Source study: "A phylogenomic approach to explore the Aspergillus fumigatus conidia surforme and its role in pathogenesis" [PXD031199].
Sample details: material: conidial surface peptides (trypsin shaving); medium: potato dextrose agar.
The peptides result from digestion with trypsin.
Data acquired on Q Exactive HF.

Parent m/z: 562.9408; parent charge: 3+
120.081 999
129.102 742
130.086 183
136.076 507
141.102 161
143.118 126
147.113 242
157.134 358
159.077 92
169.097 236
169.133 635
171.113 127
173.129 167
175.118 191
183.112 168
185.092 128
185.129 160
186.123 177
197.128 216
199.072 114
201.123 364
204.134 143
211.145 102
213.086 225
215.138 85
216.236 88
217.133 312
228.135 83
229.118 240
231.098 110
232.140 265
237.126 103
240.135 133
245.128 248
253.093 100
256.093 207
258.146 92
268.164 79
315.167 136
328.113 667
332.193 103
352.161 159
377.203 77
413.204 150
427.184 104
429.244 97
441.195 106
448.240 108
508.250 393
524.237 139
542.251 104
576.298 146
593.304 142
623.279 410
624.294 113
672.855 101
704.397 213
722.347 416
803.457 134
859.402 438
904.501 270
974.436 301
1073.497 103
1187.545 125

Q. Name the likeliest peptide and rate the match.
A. IDTGINVDHVDFEGR 99%

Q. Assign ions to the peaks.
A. 120.081 F immonium, 175.118 y1, 201.123 a2, 229.118 b2, 232.140 y2, 352.161 internal VDH, 508.250 y4, 623.279 y5, 722.347 y6, 859.402 y7, 974.436 y8, 1073.497 y9, 1187.545 y10